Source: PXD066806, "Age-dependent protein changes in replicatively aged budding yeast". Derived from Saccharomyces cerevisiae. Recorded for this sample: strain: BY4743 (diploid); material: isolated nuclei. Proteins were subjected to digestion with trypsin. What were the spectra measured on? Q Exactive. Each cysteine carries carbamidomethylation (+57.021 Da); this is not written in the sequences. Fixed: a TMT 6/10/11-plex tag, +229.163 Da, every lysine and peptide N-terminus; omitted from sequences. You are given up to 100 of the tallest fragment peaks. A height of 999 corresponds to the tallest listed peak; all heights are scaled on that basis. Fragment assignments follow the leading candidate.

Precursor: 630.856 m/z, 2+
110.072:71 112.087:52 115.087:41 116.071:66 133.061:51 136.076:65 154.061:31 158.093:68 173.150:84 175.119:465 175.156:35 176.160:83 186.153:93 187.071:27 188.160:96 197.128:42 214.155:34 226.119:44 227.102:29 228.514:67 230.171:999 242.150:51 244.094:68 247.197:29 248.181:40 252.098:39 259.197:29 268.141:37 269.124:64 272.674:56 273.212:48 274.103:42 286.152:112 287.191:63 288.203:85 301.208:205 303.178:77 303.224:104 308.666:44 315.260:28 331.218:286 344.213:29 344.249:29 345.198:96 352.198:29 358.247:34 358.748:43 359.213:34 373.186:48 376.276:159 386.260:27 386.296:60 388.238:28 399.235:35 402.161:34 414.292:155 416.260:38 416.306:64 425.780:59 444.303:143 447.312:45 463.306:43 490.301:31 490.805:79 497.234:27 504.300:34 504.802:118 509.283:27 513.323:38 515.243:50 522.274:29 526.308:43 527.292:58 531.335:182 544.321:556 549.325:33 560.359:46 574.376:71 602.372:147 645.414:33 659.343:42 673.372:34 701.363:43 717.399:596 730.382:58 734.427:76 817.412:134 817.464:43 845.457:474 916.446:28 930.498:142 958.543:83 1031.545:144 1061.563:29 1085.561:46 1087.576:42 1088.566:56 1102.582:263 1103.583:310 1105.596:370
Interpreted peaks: imm. R-NH3 112.087 | y1-NH3 158.093 | y1 175.119 | tag ion 230.171 | int SAD 274.103 | y2-NH3 286.152 | y2 303.178 | a1 303.224 | b1 331.218 | y3-NH3 399.235 | int SADQ 402.161 | y3 416.260 | a2 416.306 | b2 444.303 | b3-H2O 513.323 | y4-H2O 526.308 | y4-NH3 527.292 | b3 531.335 | y4 544.321 | a4 574.376 | b4 602.372 | y5 659.343 | b5 717.399 | y6 730.382 | y7 817.412 | a6 817.464 | b6 845.457 | y8 930.498 | b7 958.543
Proposed peptides:
1. TISADQIQR, probability 99%
PTMs: only the fixed ones
Monoisotopic mass: 1259.7037 Da
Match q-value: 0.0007
Peptide ends: one end was not made by the enzyme
Order not shown by the fragments: none